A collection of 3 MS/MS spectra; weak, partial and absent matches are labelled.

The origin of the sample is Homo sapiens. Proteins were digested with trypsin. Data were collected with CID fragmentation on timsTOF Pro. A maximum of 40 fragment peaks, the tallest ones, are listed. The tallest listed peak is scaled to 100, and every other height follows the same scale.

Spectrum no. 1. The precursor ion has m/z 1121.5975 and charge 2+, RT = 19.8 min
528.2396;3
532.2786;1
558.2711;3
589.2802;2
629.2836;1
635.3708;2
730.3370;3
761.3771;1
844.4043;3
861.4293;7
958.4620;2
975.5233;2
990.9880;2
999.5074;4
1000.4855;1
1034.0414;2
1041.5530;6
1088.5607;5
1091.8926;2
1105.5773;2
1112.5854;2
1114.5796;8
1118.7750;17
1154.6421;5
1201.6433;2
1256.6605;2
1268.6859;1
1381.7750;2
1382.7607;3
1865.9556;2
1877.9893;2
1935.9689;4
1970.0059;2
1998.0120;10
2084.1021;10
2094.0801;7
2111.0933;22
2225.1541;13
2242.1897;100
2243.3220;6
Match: TIDDLKNQILNLTTDNANIL
P(correct): 90%
Protein: Keratin, type I cytoskeletal 10 (KRT10, P13645); Precursor neutral mass: 2241.180 Da; Specificity: one end was not made by the enzyme
Explained peaks:
- b5, 558.2711
- y8-NH3, 844.4043
- y8, 861.4293
- b18-NH3++, 990.9880
- b18++, 999.5074
- b9, 1041.5530
- y10, 1088.5607
- precursor-H2O++, 1112.5854
- b10, 1154.6421
- y11, 1201.6433
- b11, 1268.6859
- b12, 1381.7750
- b17-H2O, 1865.9556
- a18, 1970.0059
- b18, 1998.0120
- b19-NH3, 2094.0801
- b19, 2111.0933
- precursor, 2242.1897

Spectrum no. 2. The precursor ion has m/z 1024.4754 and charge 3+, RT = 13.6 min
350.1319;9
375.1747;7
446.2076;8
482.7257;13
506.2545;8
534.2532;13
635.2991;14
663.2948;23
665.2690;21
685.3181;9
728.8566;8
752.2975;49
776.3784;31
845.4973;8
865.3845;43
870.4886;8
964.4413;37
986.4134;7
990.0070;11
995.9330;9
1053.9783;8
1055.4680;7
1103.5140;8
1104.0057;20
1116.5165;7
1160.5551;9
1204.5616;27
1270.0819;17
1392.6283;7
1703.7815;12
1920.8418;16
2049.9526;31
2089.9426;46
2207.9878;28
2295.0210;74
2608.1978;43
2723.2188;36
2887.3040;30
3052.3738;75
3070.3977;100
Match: TLYDAELSQMQSHISDTSVVLSM[+15.9949]DNNR selected as M+1
P(correct): 85%
Lower-ranked matches: something else [15%]
Protein: Keratin, type II cytoskeletal 3 (KRT3, P12035); Precursor neutral mass: 3070.404 Da (M+1 peak)
Explained peaks:
- internal-YDA, 350.1319
- y8++, 482.7257
- y5, 665.2690
- y6, 752.2975
- y7, 865.3845
- y8, 964.4413
- b18-NH3++, 995.9330
- b19++, 1053.9783
- b20++, 1103.5140
- y15, 1703.7815
- b17, 1920.8418
- y18, 2049.9526
- b19-NH3, 2089.9426
- precursor, 3070.3977

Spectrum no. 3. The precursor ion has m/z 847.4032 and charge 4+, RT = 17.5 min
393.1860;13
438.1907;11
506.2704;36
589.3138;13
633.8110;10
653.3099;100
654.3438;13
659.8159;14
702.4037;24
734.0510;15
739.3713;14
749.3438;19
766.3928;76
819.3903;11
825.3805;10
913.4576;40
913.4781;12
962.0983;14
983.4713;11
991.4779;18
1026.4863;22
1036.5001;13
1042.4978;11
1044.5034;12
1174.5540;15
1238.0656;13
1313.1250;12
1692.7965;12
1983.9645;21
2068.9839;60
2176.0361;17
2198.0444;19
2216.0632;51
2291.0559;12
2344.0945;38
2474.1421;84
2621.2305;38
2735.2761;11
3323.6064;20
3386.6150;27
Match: VIEHIM[+15.9949]EDLDTNADKQLSFEEFIMLM[+31.9898]AR
P(correct): 20%
Lower-ranked matches: VIEHIM[+15.9949]EDLDTNADKQLSFEEFIM[+31.9898]LMAR [15%]; something else [65%]
The site of the modification is ambiguous.
Precursor neutral mass: 3385.584 Da
Explained peaks (top candidate):
- y5, 653.3099
- y10++, 659.8159
- b6, 739.3713
- b13++, 749.3438
- y6, 766.3928
- b21+++, 825.3805
- y7, 913.4576
- b17++, 991.4779
- b18-NH3++, 1026.4863
- y8, 1042.4978
- b18, 2068.9839
- y18, 2176.0361
- b19-H2O, 2198.0444
- b19, 2216.0632
- y19, 2291.0559
- b21, 2474.1421
- b22, 2621.2305